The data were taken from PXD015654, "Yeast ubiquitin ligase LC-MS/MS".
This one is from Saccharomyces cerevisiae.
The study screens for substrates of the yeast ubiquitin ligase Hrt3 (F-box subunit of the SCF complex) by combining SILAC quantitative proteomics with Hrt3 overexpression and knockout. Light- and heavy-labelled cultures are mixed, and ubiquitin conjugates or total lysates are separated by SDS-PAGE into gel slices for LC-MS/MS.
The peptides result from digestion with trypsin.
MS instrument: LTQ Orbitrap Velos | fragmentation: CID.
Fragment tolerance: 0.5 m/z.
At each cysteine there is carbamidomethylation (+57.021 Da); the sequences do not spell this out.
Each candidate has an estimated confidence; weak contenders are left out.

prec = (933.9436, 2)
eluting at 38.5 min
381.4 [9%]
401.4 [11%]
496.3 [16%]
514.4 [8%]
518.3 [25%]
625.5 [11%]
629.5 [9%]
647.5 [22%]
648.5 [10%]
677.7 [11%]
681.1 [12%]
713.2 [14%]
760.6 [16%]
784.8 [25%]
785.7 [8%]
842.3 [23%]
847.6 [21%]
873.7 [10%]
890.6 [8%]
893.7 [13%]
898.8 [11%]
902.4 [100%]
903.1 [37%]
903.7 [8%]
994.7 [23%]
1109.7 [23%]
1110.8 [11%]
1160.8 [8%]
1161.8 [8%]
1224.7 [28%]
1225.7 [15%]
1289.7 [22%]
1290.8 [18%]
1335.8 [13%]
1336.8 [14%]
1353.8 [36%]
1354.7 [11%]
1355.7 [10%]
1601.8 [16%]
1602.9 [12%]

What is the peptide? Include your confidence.
1. ALDTIEDDM(ox)SIEHDLK(+6) - 99%

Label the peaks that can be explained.
381.4: y3, 518.3: y4, 647.5: y5, 760.6: y6, 847.6: y7, 994.7: y8, 1109.7: y9, 1224.7: y10, 1353.8: y11, 677.7: y11++, 784.8: y13++, 842.3: y14++, 898.8: y15++, 401.4: b4, 514.4: b5, 1601.8: b14, 629.5: y5-H2O, 1335.8: y11-H2O, 1336.8: y11-NH3, 496.3: b5-H2O, 625.5: b6-H2O, 648.5: y5 13C, 1110.8: y9 13C, 1225.7: y10 13C, 1354.7: y11 13C, 1602.9: b14 13C

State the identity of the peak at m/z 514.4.
Peak at m/z 514.4, assigned b5: the first 5 residues (ALDTI), charge 1+.

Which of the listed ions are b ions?
b4, b5 and b14.

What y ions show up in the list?
y3, y4, y5, y6, y7, y8, y9, y10, y11, y13, y14 and y15.